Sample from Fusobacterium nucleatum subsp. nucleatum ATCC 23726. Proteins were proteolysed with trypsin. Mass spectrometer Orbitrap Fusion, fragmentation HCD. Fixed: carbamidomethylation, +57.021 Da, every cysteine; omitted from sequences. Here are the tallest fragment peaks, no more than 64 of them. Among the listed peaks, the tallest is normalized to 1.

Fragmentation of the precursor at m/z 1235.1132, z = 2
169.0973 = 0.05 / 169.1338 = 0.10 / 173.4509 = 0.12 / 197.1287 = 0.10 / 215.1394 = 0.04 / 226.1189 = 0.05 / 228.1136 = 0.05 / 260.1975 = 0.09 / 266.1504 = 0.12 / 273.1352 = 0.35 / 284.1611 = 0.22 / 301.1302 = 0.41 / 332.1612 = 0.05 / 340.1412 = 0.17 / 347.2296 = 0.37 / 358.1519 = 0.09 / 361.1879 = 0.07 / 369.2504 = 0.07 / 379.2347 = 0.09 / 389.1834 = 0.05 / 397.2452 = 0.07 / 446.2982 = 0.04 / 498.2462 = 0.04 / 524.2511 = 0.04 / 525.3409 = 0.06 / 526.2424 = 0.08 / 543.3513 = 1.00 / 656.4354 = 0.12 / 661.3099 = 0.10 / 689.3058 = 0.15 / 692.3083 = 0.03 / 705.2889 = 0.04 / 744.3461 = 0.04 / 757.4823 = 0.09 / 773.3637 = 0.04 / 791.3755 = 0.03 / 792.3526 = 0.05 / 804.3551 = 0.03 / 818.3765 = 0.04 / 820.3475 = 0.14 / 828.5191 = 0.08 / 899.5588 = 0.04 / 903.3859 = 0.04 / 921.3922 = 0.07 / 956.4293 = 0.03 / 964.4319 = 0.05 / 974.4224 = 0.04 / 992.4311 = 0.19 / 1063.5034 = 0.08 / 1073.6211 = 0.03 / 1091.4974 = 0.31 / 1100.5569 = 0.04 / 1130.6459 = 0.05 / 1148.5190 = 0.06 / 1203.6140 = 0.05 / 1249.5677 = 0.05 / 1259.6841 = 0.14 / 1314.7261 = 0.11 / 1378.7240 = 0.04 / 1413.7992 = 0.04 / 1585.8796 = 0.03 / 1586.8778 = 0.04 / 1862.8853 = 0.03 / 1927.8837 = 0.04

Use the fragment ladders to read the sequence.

Taking the precursor at m/z 1235.1132 with its charge of 2+, we get a neutral mass of 2468.212 Da.

y ladder as read from the C-terminus, with water plus a proton (19.018) as the base:
y2 260.1975: +241.1797 = a mass that would fit K + L/I
y3 347.2296: +87.0321 = S
y4 446.2982: +99.0686 = V
y5 543.3513: +97.0531 = P
y6 656.4354: +113.0841 = L/I
y7 757.4823: +101.0469 = T
y8 828.5191: +71.0368 = A
y9 899.5588: +71.0397 = A
y11 1073.6211: +174.0623 = tentatively S + S
y ion 1378.7240: +305.1029 = a stretch of undetermined residues
Remainder from the last y ion to MH+: 1090.50 = a stretch of undetermined residues

The b-ion series, read from the N-terminus, with a start of 1.007 (one proton):
b2 301.1302: +300.1229 = a mass that would fit H + Y, or N + W
b3 358.1519: +57.0217 = G
b5 526.2424: +168.0905 = a mass that would fit A + P
b6 689.3058: +163.0634 = Y
b7 820.3475: +131.0417 = M
b8 921.3922: +101.0447 = T
b9 992.4311: +71.0389 = A
b10 1091.4974: +99.0663 = V
b11 1148.5190: +57.0216 = G
b12 1249.5677: +101.0487 = T

Across the two ladders, b 1249.5677 to the complement of y 1073.6211: 147.04 = M(+15.99)

Partial sequence: <300.1229>G<168.0905>YMTAVGTM[+15.9949]<174.0623>AATLPVS<241.1797>. Any L could be I.

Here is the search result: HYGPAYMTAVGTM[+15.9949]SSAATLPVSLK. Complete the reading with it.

Gap 300.1229 -> HY (300.122)
Gap 168.0905 -> PA (168.090)
Gap 174.0623 -> SS (174.064)
Gap 241.1797 -> LK (241.179)
Its calculated mass is 2468.208 Da, and the precursor gives 2468.212.

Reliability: 0.99
Peak assignments: y5+ 543.3513 | b2+ 301.1302 | y3+ 347.2296 | a2+ 273.1352 | b10+ 1091.4974 | internal-PVS 284.1611 | b9+ 992.4311 | b3-H2O+ 340.1412 | b6+ 689.3058 | b7+ 820.3475 | internal-PVS-H2O 266.1504 | y6+ 656.4354 | y14-CH4SO+ 1314.7261 | internal-PV-CO 169.1338 | a6+ 661.3099 | internal-PV 197.1287 | b3+ 358.1519 | y7+ 757.4823 | y2+ 260.1975 | a10+ 1063.5034 | b5+ 526.2424 | y8+ 828.5191 | internal-LPVS 397.2452 | b8+ 921.3922 | b11+ 1148.5190 | y5-H2O+ 525.3409 | internal-GPA 226.1189 | internal-YGPA 389.1834 | b12+ 1249.5677 | a9+ 964.4319 | internal-PAY 332.1612 | internal-PA 169.0973 | a7+ 792.3526 | y14+ 1378.7240 | b9-H2O+ 974.4224 | y15-CH4SO+ 1413.7992 | internal-TL 215.1394 | y9+ 899.5588 | y17-CH4SO+ isotope 1586.8778 | b8-H2O+ 903.3859 | y4+ 446.2982 | a5+ 498.2462 | y11+ 1073.6211 | y17-CH4SO+ 1585.8796 | b19-CH4SO+ 1862.8853